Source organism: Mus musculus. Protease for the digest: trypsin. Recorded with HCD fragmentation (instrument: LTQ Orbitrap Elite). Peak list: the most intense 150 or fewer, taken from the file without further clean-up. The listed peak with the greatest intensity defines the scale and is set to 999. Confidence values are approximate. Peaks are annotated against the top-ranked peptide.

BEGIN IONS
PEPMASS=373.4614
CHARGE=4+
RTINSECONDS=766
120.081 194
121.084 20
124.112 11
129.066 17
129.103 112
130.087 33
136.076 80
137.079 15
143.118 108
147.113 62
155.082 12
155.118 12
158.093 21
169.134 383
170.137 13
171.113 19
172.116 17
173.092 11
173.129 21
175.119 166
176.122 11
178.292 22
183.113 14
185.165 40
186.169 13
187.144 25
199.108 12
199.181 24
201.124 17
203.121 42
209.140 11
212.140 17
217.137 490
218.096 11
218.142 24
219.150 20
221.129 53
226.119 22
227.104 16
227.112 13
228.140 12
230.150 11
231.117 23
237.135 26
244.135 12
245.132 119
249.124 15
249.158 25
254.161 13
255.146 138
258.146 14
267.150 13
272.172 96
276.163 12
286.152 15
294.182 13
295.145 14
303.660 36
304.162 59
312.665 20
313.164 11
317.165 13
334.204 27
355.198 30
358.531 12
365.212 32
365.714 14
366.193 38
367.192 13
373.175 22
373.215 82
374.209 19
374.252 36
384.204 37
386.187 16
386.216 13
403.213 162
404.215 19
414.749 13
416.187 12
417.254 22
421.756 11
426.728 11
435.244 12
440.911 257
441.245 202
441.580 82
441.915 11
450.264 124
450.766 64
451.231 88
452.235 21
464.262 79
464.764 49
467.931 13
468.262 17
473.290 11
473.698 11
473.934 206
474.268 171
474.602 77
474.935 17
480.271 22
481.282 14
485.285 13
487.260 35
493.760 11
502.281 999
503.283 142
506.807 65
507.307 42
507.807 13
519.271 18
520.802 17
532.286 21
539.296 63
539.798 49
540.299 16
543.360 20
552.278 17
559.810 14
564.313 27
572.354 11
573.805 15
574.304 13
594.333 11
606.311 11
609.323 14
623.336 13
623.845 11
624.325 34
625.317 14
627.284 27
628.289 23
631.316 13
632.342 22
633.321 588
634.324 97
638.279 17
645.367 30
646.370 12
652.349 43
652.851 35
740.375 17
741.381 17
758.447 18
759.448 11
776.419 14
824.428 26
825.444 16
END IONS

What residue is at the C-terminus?
R, arginine.

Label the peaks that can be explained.
  175.119 y1
  304.162 y2
  451.231 y3
  226.119 y3++
  564.313 y4
  824.428 y6
  539.296 y8++
  440.911 y10+++
  473.934 y11+++
  171.113 b2
  258.146 b3
  334.204 b6++
  464.262 b8++
  520.802 b9++
  594.333 b10++
  158.093 y1-NH3
  286.152 y2-H2O
  652.349 y10-NH3++
  143.118 a2
  230.150 a3
  374.209 internal-PYL
  120.081 imm F
  136.076 imm Y
  121.084 imm F iso1
  137.079 imm Y iso1
  176.122 y1 iso1
  441.245 y10+++ iso1
  441.580 y10+++ iso2
  441.915 y10+++ iso3
  452.235 y3 iso1
  464.764 b8++ iso1
  474.268 y11+++ iso1
  474.602 y11+++ iso2
  474.935 y11+++ iso3
  539.798 y8++ iso1
  540.299 y8++ iso2
  652.851 y10-NH3++ iso1

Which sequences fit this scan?
AVSRPRPYLFER 99%

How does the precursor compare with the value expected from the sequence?
Error +0.7 ppm vs. calculated m/z 373.4611.

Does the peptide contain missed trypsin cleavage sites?
No missed cleavages.